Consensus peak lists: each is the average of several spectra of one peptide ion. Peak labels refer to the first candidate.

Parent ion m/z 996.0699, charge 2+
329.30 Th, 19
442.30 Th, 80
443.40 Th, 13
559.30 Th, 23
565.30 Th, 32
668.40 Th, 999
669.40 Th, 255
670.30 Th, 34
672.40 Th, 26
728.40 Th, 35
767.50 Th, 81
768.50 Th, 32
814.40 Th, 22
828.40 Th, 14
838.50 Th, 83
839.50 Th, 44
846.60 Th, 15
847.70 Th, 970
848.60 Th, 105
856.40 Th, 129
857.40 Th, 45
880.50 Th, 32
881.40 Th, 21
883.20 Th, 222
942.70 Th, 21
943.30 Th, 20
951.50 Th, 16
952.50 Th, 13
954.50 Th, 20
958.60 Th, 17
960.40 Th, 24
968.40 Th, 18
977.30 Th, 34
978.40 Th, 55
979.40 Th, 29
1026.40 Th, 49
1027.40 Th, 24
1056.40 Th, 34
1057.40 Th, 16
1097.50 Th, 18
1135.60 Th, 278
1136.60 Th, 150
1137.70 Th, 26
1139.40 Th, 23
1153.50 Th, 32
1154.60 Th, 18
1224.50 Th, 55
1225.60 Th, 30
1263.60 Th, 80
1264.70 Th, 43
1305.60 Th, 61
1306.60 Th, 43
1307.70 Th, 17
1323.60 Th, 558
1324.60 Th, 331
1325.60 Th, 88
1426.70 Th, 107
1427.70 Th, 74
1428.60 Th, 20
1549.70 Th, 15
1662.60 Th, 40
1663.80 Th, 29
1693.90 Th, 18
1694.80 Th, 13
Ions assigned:
* 442.30 = y4
* 443.40 = y4 iso1
* 559.30 = y11-H2O++
* 565.30 = b6
* 668.40 = y6
* 669.40 = y6 iso1
* 728.40 = b7
* 767.50 = y7
* 768.50 = y7 iso1
* 838.50 = y8 or b8-H2O
* 847.70 = y16++
* 856.40 = b8
* 857.40 = b8 iso1
* 883.20 = y17++
* 1135.60 = y11
* 1153.50 = b11
* 1154.60 = b11 iso1
* 1224.50 = b12
* 1225.60 = b12 iso1
* 1263.60 = y12
* 1264.70 = y12 iso1
* 1305.60 = b13-H2O
* 1323.60 = b13
* 1324.60 = b13 iso1
* 1426.70 = y13
* 1427.70 = y13 iso1
Peptide: LLAPGIYQPSLAVPELPRG (99%)
PTMs: none
Chemical formula: C93H151N23O25
Monoisotopic mass: 1990.1251 Da
Bond coverage: 9 of 18

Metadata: Organism(s): Rattus norvegicus. Fragmentation used: CID. MS2 resolution: low (0.5 m/z tolerance).